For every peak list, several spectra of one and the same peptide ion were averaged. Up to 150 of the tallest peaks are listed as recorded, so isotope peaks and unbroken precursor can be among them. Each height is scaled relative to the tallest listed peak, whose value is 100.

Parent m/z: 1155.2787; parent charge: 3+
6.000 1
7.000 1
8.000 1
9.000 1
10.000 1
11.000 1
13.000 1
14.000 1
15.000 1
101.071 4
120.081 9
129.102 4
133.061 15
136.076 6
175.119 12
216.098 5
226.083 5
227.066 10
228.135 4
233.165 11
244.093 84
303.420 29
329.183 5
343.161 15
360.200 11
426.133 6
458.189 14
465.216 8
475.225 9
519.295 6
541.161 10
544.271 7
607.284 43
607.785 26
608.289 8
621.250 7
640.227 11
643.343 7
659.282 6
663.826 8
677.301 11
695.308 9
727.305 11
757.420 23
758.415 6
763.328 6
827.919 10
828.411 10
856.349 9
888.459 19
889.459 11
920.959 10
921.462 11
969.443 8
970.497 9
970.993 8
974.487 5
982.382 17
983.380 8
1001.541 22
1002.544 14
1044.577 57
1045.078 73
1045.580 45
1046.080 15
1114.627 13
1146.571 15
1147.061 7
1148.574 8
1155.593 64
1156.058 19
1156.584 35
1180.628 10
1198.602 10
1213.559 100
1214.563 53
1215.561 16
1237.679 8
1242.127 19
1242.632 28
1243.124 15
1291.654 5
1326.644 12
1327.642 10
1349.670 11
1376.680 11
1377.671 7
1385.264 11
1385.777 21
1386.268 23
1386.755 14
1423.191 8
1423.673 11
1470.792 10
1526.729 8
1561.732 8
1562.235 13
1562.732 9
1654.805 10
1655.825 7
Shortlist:
* FIGM(ox)TEPSIIAAEPPNPLVNELIIMPDIEKR [probable]
PTMs: oxidation on M4
Intensity explained: 33%
Cleavages seen: 9 of 30
Fragment matches: imm F 120.081 | y1 175.119 | a2 233.165 | internal VNE 343.161 | b4 465.216 | internal PPNPL 519.295 | y5-NH3 643.343 | b6-H2O 677.301 | b6 695.308 | y6 757.420 | y6 iso1 758.415 | y7 888.459 | y7 iso1 889.459 | y8 1001.541 | y8 iso1 1002.544 | y18++ 1044.577 | y18++ iso1 1045.078 | y18++ iso2 1045.580 | y18++ iso3 1046.080 | y9 1114.627 | b13 1376.680 | b13 iso1 1377.671 | y25++ 1385.264 | y25++ iso1 1385.777 | y25++ iso2 1386.268 | y25++ iso3 1386.755 | y12 1470.792

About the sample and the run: The material is from Escherichia coli. Fragmentation = HCD.